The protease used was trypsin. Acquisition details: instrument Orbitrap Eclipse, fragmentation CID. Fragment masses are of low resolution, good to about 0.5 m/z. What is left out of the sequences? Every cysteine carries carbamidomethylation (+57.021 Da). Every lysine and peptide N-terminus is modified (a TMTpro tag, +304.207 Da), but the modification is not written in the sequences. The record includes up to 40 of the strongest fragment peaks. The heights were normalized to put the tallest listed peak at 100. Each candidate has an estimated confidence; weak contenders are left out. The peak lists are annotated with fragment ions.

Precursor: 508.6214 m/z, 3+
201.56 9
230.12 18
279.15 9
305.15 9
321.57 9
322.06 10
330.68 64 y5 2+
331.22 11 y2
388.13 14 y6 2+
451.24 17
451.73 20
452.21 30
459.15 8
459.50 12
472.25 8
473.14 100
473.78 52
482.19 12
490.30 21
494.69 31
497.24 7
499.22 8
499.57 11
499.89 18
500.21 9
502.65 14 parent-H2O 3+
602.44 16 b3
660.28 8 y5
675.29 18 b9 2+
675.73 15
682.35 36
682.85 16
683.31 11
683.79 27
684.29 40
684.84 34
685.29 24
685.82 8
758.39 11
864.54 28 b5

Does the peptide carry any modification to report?
No, there is none to report.

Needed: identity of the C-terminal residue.
Arginine, symbol R.

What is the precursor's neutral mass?
Mass (neutral) 1522.842 Da, computed as (m/z − 1.00728) × 3.

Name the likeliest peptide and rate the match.
IIAFDEEARR
How sure: 99%
Other candidates: nothing close

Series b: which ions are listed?
b3, b5 and b9.

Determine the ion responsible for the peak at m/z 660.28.
The ion observed at m/z 660.28 is y5. It represents the last 5 residues (EEARR), charge 1+.

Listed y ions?
y2, y5 and y6.